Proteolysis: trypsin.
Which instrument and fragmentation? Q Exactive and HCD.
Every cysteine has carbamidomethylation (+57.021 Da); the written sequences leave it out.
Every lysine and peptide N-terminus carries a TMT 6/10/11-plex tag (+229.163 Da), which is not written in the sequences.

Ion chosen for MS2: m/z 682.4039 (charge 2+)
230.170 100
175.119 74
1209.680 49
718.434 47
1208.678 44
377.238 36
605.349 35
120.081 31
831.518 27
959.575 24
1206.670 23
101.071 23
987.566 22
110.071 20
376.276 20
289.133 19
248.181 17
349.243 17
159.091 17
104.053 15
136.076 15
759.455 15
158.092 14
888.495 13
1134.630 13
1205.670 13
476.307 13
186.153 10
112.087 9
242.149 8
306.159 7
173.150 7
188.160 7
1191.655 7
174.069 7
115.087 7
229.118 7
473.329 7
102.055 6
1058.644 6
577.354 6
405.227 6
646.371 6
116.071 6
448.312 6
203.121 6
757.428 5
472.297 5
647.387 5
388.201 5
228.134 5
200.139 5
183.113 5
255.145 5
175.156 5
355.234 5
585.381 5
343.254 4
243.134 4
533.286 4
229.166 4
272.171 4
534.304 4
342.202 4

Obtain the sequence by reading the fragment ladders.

The precursor is at m/z 682.4039, its charge is 2+, and its neutral mass is 1362.793 Da.

From a start of water plus a proton (19.018), the y ions read from the C-terminal end:
y1 175.119: +156.101 = R
y2 306.159: +131.040 = M
y3 405.227: +99.068 = V
y4 533.286: +128.059 = Q
y5 646.371: +113.085 = L/I
y6 759.455: +113.084 = L/I
y7 888.495: +129.040 = E
y8 987.566: +99.071 = V
The last y ion falls 376.23 short of MH+, which corresponds to F with the terminal +229.16

b ladder as read from the N-terminus, with a proton (1.007) as the base:
b1 377.238: +376.231 = F with the terminal +229.16
b2 476.307: +99.069 = V
b3 605.349: +129.042 = E
b4 718.434: +113.085 = L/I
b5 831.518: +113.084 = L/I
b6 959.575: +128.057 = Q
b7 1058.644: +99.069 = V
Interval from the last b ion to the full peptide (MH+ less H2O): 287.15 = a gap, perhaps M + R, or T + W

The matching sequence is FVELIQVMR, which has a calculated mass of 1362.790 Da. The masses do not tell L from I, so that choice is not read from the ladders.

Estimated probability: 99%
Fragment matches:
Q immonium	101.071
E immonium	102.055
M immonium	104.053
R-NH3 immonium	112.087
F immonium	120.081
y1-NH3+	158.092
y1+	175.119
internal QV-CO	200.139
internal QV	228.134
internal VE	229.118
tag ion	230.170
internal IQ	242.149
internal EL	243.134
y2-NH3+	289.133
y2+	306.159
internal VEL	342.202
a1+	349.243
internal LIQ	355.234
b1+	377.238
y3-NH3+	388.201
y3+	405.227
a2+	448.312
b2+	476.307
y4+	533.286
a3+	577.354
b3+	605.349
y5+	646.371
b4+	718.434
y6+	759.455
b5+	831.518
y7+	888.495
b6+	959.575
y8+	987.566
b7+	1058.644